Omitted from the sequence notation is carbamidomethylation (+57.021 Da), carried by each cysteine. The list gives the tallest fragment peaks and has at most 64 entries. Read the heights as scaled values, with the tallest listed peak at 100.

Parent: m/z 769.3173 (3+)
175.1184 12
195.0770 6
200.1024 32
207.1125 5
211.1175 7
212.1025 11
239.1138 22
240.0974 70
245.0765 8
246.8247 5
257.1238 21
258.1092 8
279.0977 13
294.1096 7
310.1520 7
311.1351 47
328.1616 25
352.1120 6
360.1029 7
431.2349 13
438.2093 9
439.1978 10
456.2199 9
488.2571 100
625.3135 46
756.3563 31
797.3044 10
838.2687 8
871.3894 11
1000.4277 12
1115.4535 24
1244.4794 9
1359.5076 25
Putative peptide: QQAQQEAYDEDEDMHGGAQR
Confidence: very strong
Mods: none
Formula: C91H136N30O39S
Precursor mass error: -0.0 ppm
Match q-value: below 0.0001
From protein: Uncharacterized protein (LOC100818805, C6TLB6)
Residues: 392-411
Taxon: Glycine max
Measured neutral mass: 2304.930 Da
Stretches of unproven order: Q5-E6, A7-Y8, G17-Q19
Fragment assignments:
* 488.2571 = y5
* 240.0974 = b2-NH3
* 311.1351 = b3-NH3
* 625.3135 = y6
* 200.1024 = internal-QA
* 756.3563 = y7
* 328.1616 = b3
* 1359.5076 = y12
* 1115.4535 = y10
* 239.1138 = b2-H2O
* 257.1238 = b2
* 279.0977 = internal-YD
* 431.2349 = y4
* 175.1184 = y1
* 1000.4277 = y9
* 871.3894 = y8
* 797.3044 = y14++
* 439.1978 = b4-NH3
* 456.2199 = b4
* 438.2093 = b4-H2O
* 1244.4794 = y11
* 245.0765 = internal-DE
* 258.1092 = internal-QE
* 310.1520 = b3-H2O
* 360.1029 = internal-DED

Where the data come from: The sample was prepared from Glycine max. Recorded for this sample: material: leaf; setting: growth chamber, vermiculite; time: 28 days after planting. The enzyme used for digestion was trypsin. The measurements were made on Q Exactive HF.